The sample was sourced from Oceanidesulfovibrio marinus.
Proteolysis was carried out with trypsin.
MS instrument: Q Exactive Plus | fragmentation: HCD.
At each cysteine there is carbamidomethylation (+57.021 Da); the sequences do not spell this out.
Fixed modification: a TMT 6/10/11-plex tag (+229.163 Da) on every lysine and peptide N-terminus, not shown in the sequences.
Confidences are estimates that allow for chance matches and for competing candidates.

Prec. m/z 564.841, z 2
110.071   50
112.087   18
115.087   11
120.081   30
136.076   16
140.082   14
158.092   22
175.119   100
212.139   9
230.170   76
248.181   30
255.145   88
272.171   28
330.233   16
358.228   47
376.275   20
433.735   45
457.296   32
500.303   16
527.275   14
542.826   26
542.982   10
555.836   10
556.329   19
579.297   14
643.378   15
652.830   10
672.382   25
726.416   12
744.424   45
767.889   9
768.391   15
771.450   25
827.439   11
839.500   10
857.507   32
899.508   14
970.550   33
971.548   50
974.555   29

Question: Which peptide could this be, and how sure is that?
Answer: QVWTLPR
Match confidence: 99%
Other candidates: n/a

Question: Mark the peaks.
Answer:
| m/z | ion |
|---|---|
| 112.087 | R-NH3 immonium |
| 158.092 | y1-NH3 |
| 175.119 | y1 |
| 230.170 | tag ion |
| 255.145 | y2-NH3 |
| 272.171 | y2 |
| 330.233 | a1 |
| 358.228 | b1 |
| 457.296 | b2 |
| 555.836 | p-H2O 2+ |
| 556.329 | p-NH3 2+ |
| 643.378 | b3 |
| 672.382 | y5 |
| 726.416 | b4-H2O |
| 744.424 | b4 |
| 771.450 | y6 |
| 839.500 | b5-H2O |
| 857.507 | b5 |

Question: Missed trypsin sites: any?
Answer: None.

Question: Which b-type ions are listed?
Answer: b1, b2, b3, b4 and b5.

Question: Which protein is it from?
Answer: Glucans biosynthesis glucosyltransferase H (mdoH, A0ABX6NKJ7), residues 756 to 762 (other genes whose proteins hold it: 1).